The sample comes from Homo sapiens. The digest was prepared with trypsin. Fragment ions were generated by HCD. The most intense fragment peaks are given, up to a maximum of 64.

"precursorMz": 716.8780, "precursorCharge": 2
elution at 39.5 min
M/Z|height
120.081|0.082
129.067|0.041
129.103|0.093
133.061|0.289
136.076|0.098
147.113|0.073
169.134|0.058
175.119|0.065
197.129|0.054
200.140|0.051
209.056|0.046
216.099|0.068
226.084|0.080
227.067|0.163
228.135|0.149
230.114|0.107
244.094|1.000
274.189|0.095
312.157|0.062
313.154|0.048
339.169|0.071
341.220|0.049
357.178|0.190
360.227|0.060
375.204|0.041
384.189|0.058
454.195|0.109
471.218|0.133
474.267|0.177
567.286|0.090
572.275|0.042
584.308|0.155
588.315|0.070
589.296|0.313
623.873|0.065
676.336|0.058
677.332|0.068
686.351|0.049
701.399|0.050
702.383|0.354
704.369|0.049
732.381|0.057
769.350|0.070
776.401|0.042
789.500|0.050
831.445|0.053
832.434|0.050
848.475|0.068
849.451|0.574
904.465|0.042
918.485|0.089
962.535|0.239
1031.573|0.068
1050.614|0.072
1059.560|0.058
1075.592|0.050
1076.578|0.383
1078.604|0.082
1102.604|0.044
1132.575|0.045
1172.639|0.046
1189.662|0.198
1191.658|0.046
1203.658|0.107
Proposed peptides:
1) DQLNLFIN(+0.98)NNVK, probability 95%
Modified residues: deamidation on N8
Molecular formula: C63H101N17O21
Theoretical neutral mass: 1431.7358 Da
Share of listed intensity explained: 66%
Backbone bonds with an ion: 9 of 11
Protein match: Tetraspanin-17 (TSPAN17, Q96FV3)
Residues: 123-134
Residues whose order the peaks leave open: D1-Q2, N10-V11
Assignments:
b2 244.094
y7 849.451
y9 1076.578
y6 702.383
y5 589.296
y8 962.535
y10 1189.662
b3 357.178
y4 474.267
b2-NH3 227.067
b5 584.308
int LN 228.135
b4 471.218
b4-NH3 454.195
y1-H2O 129.103
immonium F 120.081
b2-H2O 226.084
y1 147.113
b3-H2O 339.169
a2 216.099
y3 360.227
y9-NH3 1059.560
int LN-CO 200.140
int LNL 341.220
y10-NH3 1172.639
y5-NH3 572.275
int NLF 375.204